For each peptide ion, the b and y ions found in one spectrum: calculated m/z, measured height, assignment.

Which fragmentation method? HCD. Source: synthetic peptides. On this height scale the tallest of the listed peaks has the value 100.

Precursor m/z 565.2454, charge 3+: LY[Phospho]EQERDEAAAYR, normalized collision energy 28
175.119	4	y1
338.182	2	y2
357.121	19	b2
409.219	5	y3
450.187	3	b6 2+
476.236	9	y8 2+
480.257	10	y4
486.164	4	b3
507.700	3	b7 2+
540.757	10	y9 2+
551.294	10	y5
572.221	9	b8 2+
604.786	19	y10 2+
607.740	5	b9 2+
643.258	2	b10 2+
669.308	86	y11 2+
680.336	3	y6
790.823	100	y12 2+
795.363	2	y7

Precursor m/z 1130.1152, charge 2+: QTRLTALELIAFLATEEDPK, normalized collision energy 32
147.113	7	y1
244.166	100	y2
359.193	4	y3
386.215	4	b3
488.235	4	y4
570.343	3	b10 2+
605.861	6	b11 2+
617.278	2	y5
679.396	3	b12 2+
718.325	5	y6
789.362	5	y7
902.447	4	y8
913.510	4	b8
1026.594	4	b9
1049.515	2	y9
1120.552	4	y10
1139.678	6	b10
1210.715	4	b11
1357.784	2	b12
1470.868	2	b13

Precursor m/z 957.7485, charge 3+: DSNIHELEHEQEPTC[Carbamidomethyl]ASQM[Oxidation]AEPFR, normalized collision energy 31
175.119	20	y1
203.066	11	b2
317.109	44	b3
322.187	4	y2
419.240	100	y3
430.193	15	b4
491.227	4	y8 2+
538.244	23	b9 2+
548.283	17	y4
567.252	29	b5
602.765	28	b10 2+
606.760	4	y10 2+
619.320	30	y5
657.284	1	y11 2+
666.794	41	b11 2+
696.295	36	b6
705.811	21	y12 2+
731.316	44	b12 2+
766.355	29	y6
779.842	5	b13 2+
809.379	23	b7
834.361	2	y14 2+
894.414	13	y7
938.421	38	b8
945.900	3	b16 2+
967.412	3	y16 2+
981.446	27	y8
1052.483	20	y9
1075.480	13	b9
1088.475	1	y18 2+
1152.997	2	y19 2+
1204.523	17	b10
1212.514	16	y10
1227.003	2	b21 2+
1313.561	7	y11
1332.582	11	b11
1410.614	31	y12
1461.624	22	b12
1539.657	5	y13
1667.715	2	y14

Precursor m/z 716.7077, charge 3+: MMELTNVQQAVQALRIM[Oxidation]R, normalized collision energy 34
175.119	31	y1
263.088	87	b2
322.154	3	y2
392.131	77	b3
435.238	3	y3
452.263	5	y7 2+
505.215	8	b4
537.316	8	y9 2+
601.345	15	y10 2+
665.375	51	y11 2+
714.909	28	y12 2+
771.930	49	y13 2+
822.454	100	y14 2+
878.996	51	y15 2+
903.519	25	y7
943.517	74	y16 2+
1009.038	18	y17 2+

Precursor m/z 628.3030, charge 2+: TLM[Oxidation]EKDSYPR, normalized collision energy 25
521.237	100	y8 2+
522.267	40	y4
637.294	20	y5
734.339	20	b6